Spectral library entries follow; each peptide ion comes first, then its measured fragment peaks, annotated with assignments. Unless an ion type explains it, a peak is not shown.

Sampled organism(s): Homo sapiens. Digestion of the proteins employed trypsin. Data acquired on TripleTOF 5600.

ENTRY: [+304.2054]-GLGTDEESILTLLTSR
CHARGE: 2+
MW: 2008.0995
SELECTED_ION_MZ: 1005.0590
Product m/z  Intensity    Ion
175.118      3            y1
362.232      9            b1
363.204      2            y3
447.321      3            a2
475.320      4            b2
633.399      2            b4
1132.657     1            y10
1206.624     2            b9
1261.698     7            y11
1534.810     4            y14
2009.102     100          precursor
$$$$
Confidence: almost certain

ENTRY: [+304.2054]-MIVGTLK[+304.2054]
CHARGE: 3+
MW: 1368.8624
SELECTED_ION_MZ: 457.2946
Product m/z  Intensity    Ion
226.158      6            y1^2
305.210      37           whole tag
408.261      14           a1
436.254      100          b1
451.318      95           y1
521.346      15           a2
549.336      60           b2
564.406      19           y2
648.406      15           b3
704.458      7            y4-H2O
705.428      19           b4
722.463      8            y4
788.477      11           b5-H2O
806.488      5            b5
$$$$
Confidence: almost certain

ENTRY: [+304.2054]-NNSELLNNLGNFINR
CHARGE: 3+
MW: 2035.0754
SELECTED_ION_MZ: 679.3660
Product m/z  Intensity    Ion
158.091      4            y1-NH3
175.119      18           y1
228.135      11           int LN
272.134      7            y2-NH3
289.165      10           y2
305.212      8            whole tag
505.299      4            a2
533.300      12           b2
549.306      8            y4
602.323      5            b3-H2O
620.322      11           b3
663.360      6            y5
703.345      6            y6-NH3
720.376      100          y6
731.351      6            b4-H2O
749.373      60           b4
833.462      14           y7
845.437      4            b5-NH3
862.455      48           b5
975.541      11           b6
1044.534     9            y9-NH3
1061.544     19           y9
1072.547     4            b7-NH3
1089.604     4            b7
1157.605     6            y10-NH3
$$$$
Confidence: almost certain